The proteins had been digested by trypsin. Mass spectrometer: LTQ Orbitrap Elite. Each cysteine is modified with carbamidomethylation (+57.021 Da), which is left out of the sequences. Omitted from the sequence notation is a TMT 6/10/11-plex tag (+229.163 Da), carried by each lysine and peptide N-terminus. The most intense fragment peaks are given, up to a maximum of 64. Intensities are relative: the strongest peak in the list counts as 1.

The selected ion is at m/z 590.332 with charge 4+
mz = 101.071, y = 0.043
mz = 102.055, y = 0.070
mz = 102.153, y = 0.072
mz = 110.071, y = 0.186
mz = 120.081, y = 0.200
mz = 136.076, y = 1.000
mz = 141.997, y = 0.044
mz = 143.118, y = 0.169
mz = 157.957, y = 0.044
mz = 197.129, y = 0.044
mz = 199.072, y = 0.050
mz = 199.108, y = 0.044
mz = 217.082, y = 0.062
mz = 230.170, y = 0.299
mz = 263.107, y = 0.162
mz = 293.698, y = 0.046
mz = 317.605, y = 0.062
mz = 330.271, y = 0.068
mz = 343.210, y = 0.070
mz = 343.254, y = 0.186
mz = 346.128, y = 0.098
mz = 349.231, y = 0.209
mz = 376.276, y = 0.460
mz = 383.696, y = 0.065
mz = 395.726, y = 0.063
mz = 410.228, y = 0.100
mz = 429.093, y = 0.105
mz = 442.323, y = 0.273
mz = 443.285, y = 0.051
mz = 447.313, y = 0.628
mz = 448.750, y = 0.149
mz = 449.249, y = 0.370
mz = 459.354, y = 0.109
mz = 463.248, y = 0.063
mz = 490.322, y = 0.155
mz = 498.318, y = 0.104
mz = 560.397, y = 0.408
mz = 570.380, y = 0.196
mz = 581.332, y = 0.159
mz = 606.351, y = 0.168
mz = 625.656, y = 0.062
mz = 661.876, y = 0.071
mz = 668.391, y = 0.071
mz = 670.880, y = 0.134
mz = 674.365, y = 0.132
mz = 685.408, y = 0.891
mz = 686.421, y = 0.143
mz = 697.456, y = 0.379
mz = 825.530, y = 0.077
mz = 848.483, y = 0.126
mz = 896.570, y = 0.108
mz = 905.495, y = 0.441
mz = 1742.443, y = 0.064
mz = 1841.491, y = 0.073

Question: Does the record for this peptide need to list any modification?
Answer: No, none.

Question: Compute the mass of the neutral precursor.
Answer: 2357.299 Da; that is (m/z − 1.00728) times 4.

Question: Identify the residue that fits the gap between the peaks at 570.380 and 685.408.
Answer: The distance between the peaks is 115.028, which fits the residue mass of aspartate (D), 115.027.

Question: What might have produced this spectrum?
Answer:
1. LVQDYGLESEVAQHLAK 99%

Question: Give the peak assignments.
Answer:
immonium Q: 101.071
immonium E: 102.055
immonium H: 110.071
immonium Y: 136.076
internal ES-H2O: 199.072
internal ES: 217.082
tag ion: 230.170
b1: 343.254
y4++: 349.231
y1: 376.276
b2: 442.323
y2: 447.313
y7++: 498.318
y3: 560.397
b3: 570.380
y9++: 606.351
b4: 685.408
y4: 697.456
b6: 905.495

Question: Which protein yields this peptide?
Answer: Glycerol-3-phosphate dehydrogenase, mitochondrial (Gpd2, P35571), residues 483 to 499.